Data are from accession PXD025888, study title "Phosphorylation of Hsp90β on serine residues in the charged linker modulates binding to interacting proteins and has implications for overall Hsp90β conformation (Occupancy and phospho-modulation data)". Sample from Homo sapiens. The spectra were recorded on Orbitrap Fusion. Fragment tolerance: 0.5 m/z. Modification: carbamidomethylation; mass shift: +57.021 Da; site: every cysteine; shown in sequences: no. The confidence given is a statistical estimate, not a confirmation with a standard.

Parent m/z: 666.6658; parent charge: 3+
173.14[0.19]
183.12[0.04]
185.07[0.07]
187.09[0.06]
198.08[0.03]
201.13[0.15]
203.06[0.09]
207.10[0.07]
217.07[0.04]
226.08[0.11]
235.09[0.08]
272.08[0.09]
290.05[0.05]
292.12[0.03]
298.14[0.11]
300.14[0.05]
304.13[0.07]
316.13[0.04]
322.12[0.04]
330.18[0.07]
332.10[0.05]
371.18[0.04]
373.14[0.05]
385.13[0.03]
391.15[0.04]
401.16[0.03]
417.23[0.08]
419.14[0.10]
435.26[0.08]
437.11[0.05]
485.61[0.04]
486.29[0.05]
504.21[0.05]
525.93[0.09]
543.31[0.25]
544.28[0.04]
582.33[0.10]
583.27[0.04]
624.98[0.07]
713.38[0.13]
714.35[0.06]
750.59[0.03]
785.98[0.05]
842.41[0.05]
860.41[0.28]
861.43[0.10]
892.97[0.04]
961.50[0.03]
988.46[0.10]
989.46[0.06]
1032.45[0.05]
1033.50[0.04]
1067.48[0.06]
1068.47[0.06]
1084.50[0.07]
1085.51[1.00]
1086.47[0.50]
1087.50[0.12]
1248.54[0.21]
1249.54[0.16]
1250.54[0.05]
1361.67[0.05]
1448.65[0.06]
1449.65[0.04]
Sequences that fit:
  LSDSFSLYPQFMFHLR[Label:13C(6)15N(4)] (prob. 0.99)
Modifications: a heavy SILAC label on R16
Theoretical neutral mass: 1996.9745 Da
Intensity explained: 65%
Bonds covered: 13 of 15
Protein: Protein transport protein Sec23B (SEC23B, Q15437)
Location: 572-587
Taxon: Homo sapiens
Measured neutral mass: 1996.976 Da
Order taken from the database: L1-S2, S4-F5
Labelled peaks:
173.14  a2
183.12  b2-H2O
185.07  y1
201.13  b2
298.14  y2
316.13  b3
385.13  b4-H2O
417.23  y3-H2O
435.26  y3
543.31  y8²⁺
582.33  y4
583.27  y4+i
624.98  y9²⁺
713.38  y5
714.35  y5+i
860.41  y6
861.43  y6+i
988.46  y7
989.46  y7+i
1085.51  y8
1086.47  y8+i
1248.54  y9
1249.54  y9+i
1361.67  y10
1448.65  y11
1449.65  y11+i